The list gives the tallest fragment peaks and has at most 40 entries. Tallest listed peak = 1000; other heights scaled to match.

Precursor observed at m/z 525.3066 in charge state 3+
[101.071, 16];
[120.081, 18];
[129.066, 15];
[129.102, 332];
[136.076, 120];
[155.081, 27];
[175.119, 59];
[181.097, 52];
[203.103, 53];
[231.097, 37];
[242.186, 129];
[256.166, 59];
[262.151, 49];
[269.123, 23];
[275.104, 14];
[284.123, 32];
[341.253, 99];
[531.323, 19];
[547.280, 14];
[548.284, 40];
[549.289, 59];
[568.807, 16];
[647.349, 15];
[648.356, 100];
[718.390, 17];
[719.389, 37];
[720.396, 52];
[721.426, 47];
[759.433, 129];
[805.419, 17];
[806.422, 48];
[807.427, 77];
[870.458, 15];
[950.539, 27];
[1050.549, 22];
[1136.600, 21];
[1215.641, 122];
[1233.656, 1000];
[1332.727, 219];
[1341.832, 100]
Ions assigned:
| m/z | ion |
|---|---|
| 175.119 | y1 |
| 721.426 | y6 |
| 950.539 | y8 |
| 1136.600 | y10 |
| 568.807 | y10++ |
| 1233.656 | y11 |
| 1332.727 | y12 |
| 242.186 | b2 |
| 341.253 | b3 |
| 1215.641 | y11-H2O |
| 155.081 | int. PG |
| 203.103 | int. ET-CO |
| 231.097 | int. ET |
| 284.123 | int. PGE |
| 101.071 | Imm-Q |
| 120.081 | Imm-F |
Call: LKVPGETQTGKLFR [90%]
Mods: none; Elemental formula: C71H120N20O20; Calculated mass: 1572.8988 Da; Bond coverage: 6 of 13; Source protein: Chaperone protein DnaJ (dnaJ, Q8XA65); Measured neutral mass: 1572.898 Da; Order not fixed by the main ion series: L1-K2, G5-E6, T7-Q8, T9-F13

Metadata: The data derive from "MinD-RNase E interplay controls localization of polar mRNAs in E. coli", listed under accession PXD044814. Source species: Escherichia coli. The sample: strain: chi1488 (minicell-producing); material: minicells (cell poles); extract: anti-GFP pull-down of MS2-GFP-bound RNA, on-bead tryptic digest. The protease used was trypsin. Mass spectrometer used: Q Exactive Plus. Where isotope peaks gave a fragment's charge, it was converted to its singly charged m/z.